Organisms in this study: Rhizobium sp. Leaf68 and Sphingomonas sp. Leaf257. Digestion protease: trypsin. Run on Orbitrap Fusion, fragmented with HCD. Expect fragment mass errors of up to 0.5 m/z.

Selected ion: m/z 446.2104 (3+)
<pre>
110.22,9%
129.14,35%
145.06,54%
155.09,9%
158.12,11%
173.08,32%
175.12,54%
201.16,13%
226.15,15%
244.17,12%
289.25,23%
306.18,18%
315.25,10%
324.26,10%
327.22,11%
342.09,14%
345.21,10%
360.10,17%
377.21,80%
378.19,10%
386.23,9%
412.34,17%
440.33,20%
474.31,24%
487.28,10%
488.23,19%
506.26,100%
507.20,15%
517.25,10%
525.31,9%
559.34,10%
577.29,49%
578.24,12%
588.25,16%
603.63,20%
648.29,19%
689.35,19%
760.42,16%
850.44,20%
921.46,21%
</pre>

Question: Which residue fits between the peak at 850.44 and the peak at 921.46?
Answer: Between the peaks lies a gap of 71.02, matching alanine (A), for which the residue mass is 71.04.

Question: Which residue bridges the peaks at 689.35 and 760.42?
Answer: The residue matching the gap of 71.07 is alanine (A), residue mass 71.04.

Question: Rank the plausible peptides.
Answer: TADKASDAAEAMR
Conf.: 0.99

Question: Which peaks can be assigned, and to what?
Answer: 175.12 is y1 +R; 306.18 is y2 +M; 377.21 is y3 +A; 506.26 is y4 +E; 577.29 is y5 +A; 648.29 is y6 +A; 850.44 is y8 +SD; 921.46 is y9 +A; 525.31 is y10++ +K; 173.08 is b2 +TA; 487.28 is b5 +DKA; 244.17 is b5++; 689.35 is b7 +SD; 345.21 is b7++; 760.42 is b8 +A; 158.12 is y1-NH3; 488.23 is y4-H2O; 559.34 is y5-H2O; 155.09 is b2-H2O; 145.06 is a2; 289.25 is y5++ or y2-NH3; 440.33 is prec-H2O+++; 378.19 is y3 isotope; 507.20 is y4 isotope; 578.24 is y5 isotope

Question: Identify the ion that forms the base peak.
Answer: m/z 506.26 corresponds to y4, i.e. the last 4 residues (EAMR), charge 1+.

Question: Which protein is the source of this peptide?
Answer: Acetyl-coenzyme A carboxylase carboxyl transferase subunit alpha (accA, A0ABU5LLX7, Sphingomonas sanguinis), residues 237 to 249.